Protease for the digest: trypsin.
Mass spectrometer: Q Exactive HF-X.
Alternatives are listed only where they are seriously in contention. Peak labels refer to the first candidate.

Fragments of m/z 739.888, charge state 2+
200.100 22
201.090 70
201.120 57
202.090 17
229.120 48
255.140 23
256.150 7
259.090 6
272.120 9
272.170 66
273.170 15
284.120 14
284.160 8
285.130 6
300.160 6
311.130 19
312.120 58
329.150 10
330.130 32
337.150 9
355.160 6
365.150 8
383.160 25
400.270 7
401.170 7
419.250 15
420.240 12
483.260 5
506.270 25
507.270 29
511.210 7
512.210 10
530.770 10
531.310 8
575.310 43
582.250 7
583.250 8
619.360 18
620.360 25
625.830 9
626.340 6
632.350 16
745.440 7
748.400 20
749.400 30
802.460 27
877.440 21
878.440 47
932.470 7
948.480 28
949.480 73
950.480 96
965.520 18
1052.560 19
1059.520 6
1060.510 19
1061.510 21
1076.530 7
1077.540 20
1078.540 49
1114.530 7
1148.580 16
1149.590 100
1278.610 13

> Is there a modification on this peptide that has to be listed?
No modification to report.

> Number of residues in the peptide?
Peptide length = 13 residues.

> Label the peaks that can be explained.
201.12 a2 | 229.12 b2 | 272.17 y2 | 400.27 y3 | 483.26 y8^2 | 531.31 y4 | 575.31 y10^2 | 625.83 y11^2 | 632.35 y5 | 745.44 y6 | 802.46 y7 | 948.48 b9 | 965.52 y8 | 1052.56 y9 | 1061.51 b10-H2O | 1149.59 y10

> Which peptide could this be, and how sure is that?
DLTPSYGLTMKPR (0.99)

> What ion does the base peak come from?
That peak, m/z 1149.590, is y10: the last 10 residues (PSYGLTMKPR), charge 1+.

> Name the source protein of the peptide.
Cytochrome P450 1A2 (Cyp1a2, P04799), residues 488 to 500.

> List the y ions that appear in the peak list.
y2, y3, y4, y5, y6, y7, y8, y9, y10 and y11.